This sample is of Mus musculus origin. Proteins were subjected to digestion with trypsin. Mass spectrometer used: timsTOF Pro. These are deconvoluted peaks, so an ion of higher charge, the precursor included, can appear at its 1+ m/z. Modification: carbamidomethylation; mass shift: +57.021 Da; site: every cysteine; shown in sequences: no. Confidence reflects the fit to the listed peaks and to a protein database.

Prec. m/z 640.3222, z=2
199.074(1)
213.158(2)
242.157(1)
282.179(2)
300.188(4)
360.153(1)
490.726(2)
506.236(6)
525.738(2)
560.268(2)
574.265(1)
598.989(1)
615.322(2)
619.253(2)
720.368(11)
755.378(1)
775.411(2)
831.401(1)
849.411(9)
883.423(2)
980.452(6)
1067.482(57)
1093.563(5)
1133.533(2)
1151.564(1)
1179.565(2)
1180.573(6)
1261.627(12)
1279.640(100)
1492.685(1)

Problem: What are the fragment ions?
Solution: 213.16 b2, 282.18 b3-H2O, 300.19 b3, 490.73 y8^2, 506.24 y5, 525.74 y9-NH3^2, 560.27 b5, 720.37 y6, 831.40 y7-H2O, 849.41 y7, 980.45 y8, 1067.48 y9, 1133.53 b10, 1180.57 y10, 1279.64 p

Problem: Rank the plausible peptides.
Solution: VISMEK[hydroxyisobutyryl]GGNMK
Assignment confidence: highly likely

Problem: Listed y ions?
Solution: y5, y6, y7, y8, y9 and y10.